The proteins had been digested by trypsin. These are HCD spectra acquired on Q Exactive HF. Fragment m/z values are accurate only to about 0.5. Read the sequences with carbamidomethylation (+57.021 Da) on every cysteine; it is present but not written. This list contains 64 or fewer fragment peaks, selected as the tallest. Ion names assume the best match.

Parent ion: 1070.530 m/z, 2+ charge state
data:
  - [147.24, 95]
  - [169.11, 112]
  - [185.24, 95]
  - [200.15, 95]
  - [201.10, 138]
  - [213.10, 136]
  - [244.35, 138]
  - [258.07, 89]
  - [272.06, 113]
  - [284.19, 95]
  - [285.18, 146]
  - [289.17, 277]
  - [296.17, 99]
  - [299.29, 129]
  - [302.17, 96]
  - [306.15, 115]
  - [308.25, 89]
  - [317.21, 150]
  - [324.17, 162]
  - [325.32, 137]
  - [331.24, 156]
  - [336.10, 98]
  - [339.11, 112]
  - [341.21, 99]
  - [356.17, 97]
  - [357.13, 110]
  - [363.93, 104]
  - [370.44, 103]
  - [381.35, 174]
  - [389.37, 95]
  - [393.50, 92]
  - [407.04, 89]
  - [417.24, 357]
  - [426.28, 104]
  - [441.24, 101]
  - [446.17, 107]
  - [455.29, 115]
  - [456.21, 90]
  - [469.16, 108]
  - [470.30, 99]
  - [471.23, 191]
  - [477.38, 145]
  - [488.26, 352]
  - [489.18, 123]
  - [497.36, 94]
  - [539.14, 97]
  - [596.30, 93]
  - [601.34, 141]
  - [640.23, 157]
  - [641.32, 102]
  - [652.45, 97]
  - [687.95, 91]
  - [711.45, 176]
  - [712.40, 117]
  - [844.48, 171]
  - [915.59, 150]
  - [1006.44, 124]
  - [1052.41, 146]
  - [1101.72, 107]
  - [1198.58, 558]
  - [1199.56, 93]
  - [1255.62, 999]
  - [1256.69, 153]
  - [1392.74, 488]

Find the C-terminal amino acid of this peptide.
Arginine (R).

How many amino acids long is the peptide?
It contains 20 residues.

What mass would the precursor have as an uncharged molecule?
By the relation M = (m/z − 1.00728) × 2, M is 2139.045 Da.

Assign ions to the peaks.
317.21  y3+ +AAR
446.17  y4+ +E
844.48  y8+
915.59  y9+ +A
1101.72  y11+ +GE
1198.58  y12+ +P
1255.62  y13+ +G
1392.74  y14+ +H
289.17  b2+ +CQ
417.24  b3+ +Q
488.26  b4+ +A
601.34  b5+ +L
299.29  y3-H2O+
272.06  b2-NH3+
471.23  b4-NH3+
489.18  b4+ M+1
1199.56  y12+ M+1
1256.69  y13+ M+1

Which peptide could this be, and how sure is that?
1. CQQALFHGPGEALALTEAAR (99%)